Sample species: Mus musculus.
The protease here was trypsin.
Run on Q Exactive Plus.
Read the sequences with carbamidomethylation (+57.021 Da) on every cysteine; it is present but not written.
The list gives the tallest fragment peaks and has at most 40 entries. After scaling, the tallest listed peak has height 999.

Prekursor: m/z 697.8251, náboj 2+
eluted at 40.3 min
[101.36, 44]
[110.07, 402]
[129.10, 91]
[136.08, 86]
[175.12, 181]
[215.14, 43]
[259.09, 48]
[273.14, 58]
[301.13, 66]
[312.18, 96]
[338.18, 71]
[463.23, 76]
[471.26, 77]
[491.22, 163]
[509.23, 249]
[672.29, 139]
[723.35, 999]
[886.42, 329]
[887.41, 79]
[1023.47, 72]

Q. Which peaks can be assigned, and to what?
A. 175.12 y1 +R | 312.18 y2 +H | 723.35 y6 | 886.42 y7 +Y | 1023.47 y8 +H | 259.09 b2 +EE | 509.23 b4 +LH | 672.29 b5 +Y | 491.22 b4-H2O | 273.14 internal-HY-CO | 301.13 internal-HY | 110.07 imm(H) | 136.08 imm(Y)

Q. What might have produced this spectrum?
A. EELHYPQGEHR
Est. probability: 99%
Could also be: none found

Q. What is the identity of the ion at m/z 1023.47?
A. m/z: 1023.47 | Ion: y8 | Description: the last 8 residues (HYPQGEHR), charge 1+

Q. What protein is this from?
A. Reticulocalbin-2 (Rcn2, Q8BP92), residues 29 to 39.

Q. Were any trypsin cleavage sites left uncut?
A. No missed sites.